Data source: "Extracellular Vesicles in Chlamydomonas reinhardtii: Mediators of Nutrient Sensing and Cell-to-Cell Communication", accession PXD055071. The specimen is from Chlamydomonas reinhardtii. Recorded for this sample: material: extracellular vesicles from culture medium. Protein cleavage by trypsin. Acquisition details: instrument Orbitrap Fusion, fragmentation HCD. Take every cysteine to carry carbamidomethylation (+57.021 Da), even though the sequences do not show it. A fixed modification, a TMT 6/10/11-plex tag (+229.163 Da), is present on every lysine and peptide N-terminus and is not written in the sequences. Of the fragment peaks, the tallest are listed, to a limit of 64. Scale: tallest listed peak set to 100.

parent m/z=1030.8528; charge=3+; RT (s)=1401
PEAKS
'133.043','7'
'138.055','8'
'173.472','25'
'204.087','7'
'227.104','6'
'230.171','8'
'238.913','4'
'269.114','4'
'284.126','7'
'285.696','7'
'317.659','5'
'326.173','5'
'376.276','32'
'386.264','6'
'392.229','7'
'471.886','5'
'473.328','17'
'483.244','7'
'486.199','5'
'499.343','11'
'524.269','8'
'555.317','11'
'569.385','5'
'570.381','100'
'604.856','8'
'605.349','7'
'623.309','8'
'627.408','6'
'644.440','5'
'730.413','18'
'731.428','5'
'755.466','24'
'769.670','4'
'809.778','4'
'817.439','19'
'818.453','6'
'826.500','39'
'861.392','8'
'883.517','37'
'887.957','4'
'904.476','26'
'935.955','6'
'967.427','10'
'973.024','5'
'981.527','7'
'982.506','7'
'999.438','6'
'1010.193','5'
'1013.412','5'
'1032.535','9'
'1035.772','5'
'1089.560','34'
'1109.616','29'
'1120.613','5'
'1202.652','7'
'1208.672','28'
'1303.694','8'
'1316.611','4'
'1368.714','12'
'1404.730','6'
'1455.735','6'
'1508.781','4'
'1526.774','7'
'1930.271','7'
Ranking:
1. GVLAGQAGPEVCSACTTLGQSSCPPK, almost certain, 99%
Mods: only the fixed ones
Elemental formula: C123[13C]8H218N34[15N]2O43S3
Calculated monoisotopic mass: 3089.5350 Da
Precursor error: +0.5 ppm
Share of listed intensity explained: 70%
Bonds covered: 23 of 25
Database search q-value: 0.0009
Measured neutral mass: 3089.537 Da
Order not shown by the fragments: G1-V2, P9-E10
Peaks accounted for: b4 570.381; b7 826.500; b8 883.517; y8 1089.560; y1 376.276; b10 1109.616; b11 1208.672; y6 904.476; b6 755.466; y5 817.439; y4 730.413; y2 473.328; b12 1368.714; b3 499.343; y7 1032.535; y10 1303.694; intact tag 230.171; y3²⁺ 285.696; internal GPE 284.126; immonium C(cam) 133.043; b14 1526.774; y9 1202.652; y11 1404.730; b13 1455.735; internal PE 227.104; b2 386.264; b5 627.408; internal PEVC 486.199; internal PEV 326.173; b14-H2O 1508.781